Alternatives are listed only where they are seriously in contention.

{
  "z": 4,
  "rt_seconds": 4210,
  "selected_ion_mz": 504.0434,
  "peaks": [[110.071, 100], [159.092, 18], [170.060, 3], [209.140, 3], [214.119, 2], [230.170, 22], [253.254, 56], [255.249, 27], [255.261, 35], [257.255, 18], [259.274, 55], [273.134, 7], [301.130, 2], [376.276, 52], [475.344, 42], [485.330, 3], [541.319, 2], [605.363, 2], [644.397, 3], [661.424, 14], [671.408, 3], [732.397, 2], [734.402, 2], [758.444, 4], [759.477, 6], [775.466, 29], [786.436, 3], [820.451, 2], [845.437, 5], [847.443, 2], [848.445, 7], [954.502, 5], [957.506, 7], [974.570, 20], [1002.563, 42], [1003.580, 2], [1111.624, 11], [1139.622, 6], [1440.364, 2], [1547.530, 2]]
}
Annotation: 376.276 y1; 475.344 y2; 661.424 y3; 775.466 y4; 759.477 b3; 1002.563 b5; 1139.622 b6; 644.397 y3-NH3; 758.444 y4-NH3; 974.570 a5; 1111.624 a6; 214.119 int VN; 273.134 int NW-CO; 301.130 int NW; 110.071 immonium H; 159.092 immonium W; 230.170 tag ion
Proposed peptides:
1. (+229.16)-GK(+229.16)DENHVNWVK(+229.16)	0.99
Mods: a TMT 6/10/11-plex tag on the N-terminus, a TMT 6/10/11-plex tag on K2 and a TMT 6/10/11-plex tag on K11
Chemical formula: C82[13C]12H148N21[15N]3O24
Calculated mass: 2012.1412 Da
Intensity explained: 60%
Protein match: Adenylyl cyclase-associated protein (MGAL_10B040903, A0A8B6D2D4)

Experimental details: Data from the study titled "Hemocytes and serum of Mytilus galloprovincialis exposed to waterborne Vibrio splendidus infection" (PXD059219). Sample species: Mytilus galloprovincialis. The sample: run type: fraction series; material: hemocytes; tmt mix: 5 control and 5 Vibrio splendidus infected pools; fraction: high pH fraction 6. Digest: trypsin. Data acquired on LTQ Orbitrap Elite.